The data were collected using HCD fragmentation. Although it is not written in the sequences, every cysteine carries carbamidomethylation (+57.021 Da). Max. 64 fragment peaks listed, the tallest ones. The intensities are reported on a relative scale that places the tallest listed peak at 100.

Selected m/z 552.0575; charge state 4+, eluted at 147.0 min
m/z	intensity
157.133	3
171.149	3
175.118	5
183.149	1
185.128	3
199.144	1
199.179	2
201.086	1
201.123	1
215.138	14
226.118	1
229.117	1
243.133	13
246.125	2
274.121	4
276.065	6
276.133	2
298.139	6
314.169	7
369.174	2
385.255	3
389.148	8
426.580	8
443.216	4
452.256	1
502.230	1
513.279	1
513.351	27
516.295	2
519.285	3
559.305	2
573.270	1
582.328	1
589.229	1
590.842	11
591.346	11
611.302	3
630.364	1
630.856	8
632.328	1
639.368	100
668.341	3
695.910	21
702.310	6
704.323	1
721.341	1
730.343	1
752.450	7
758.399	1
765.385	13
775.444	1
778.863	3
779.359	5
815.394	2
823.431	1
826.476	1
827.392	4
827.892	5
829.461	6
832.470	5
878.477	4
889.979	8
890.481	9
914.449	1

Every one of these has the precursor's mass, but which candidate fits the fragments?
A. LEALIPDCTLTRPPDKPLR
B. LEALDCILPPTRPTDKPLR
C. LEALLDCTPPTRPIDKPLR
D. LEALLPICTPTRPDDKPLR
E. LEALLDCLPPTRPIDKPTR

B
Ion matches (b and y): 6 for A, 15 for B, 8 for C, 6 for D and 10 for E.

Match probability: 0.99
Peak identities:
157.133  AL-CO internal
175.118  y1
185.128  AL internal
201.086  EA internal
201.123  LD-CO internal
215.138  a2
229.117  LD internal
243.133  b2
246.125  CI-CO internal
274.121  CI internal
276.065  DC internal
314.169  b3
385.255  y3
389.148  LDC internal
426.580  y11+++
452.256  PPTR internal
502.230  LDCI internal
513.351  y4
582.328  y10-NH3++
590.842  y10++
591.346  y10++ isotope
630.364  y11-H2O++
630.856  y11-NH3++
639.368  y11++
695.910  y12++
702.310  b6
752.450  y13++
815.394  b7
826.476  y7
832.470  y14++
889.979  y15++
890.481  y15++ isotope